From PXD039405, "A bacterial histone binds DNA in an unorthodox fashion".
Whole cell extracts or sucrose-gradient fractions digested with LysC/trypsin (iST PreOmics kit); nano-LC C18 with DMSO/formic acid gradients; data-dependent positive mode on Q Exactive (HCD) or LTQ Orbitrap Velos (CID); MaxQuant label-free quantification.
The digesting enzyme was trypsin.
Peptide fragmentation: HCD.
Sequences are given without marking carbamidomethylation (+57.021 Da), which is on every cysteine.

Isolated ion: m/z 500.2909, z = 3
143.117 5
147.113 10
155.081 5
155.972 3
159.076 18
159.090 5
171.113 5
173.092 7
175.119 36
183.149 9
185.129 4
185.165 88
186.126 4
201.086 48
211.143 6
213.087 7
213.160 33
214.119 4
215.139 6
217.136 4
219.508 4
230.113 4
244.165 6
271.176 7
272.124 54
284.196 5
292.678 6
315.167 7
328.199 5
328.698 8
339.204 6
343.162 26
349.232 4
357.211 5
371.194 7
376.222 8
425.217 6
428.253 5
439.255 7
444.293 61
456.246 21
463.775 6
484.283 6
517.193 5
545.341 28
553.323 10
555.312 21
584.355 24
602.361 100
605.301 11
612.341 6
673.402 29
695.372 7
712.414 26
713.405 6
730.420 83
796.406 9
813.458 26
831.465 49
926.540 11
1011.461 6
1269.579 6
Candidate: LVAEAALTGAGTGVIR
Estimated probability: 99%
Formula: C65H115N19O21; Calculated mass: 1497.8515 Da; Error: -0.4 ppm; Intensity explained: 81%; Bond coverage: 11 of 15; Protein: Putative K(+)-stimulated pyrophosphate-energized sodium pump (hppA, A0A150WLW6); Residues: 359-374; Taxon: Bdellovibrio bacteriovorus
Peak labels: internal VA-CO = 143.117, internal TG = 159.076, internal VA = 171.113, internal AE-CO = 173.092, y1 = 175.119, internal AL = 185.129, a2 = 185.165, internal AE = 201.086, b2 = 213.160, internal LT = 215.139, internal TGA = 230.113, y2-NH3 = 271.176, internal AEA = 272.124, b3 = 284.196, y6-H2O^2+ = 292.678, internal GTGV = 315.167, y7-H2O^2+ = 328.199, internal AEAA = 343.162, internal AALT = 357.211, internal VAEA = 371.194, y4 = 444.293, y10-H2O^2+ = 463.775, b5 = 484.283, y5 = 545.341, b6 = 555.312, y6-H2O = 584.355, y6 = 602.361, y7 = 673.402, y8-H2O = 712.414, y8 = 730.420, y9-H2O = 813.458, y9 = 831.465, y10-H2O = 926.540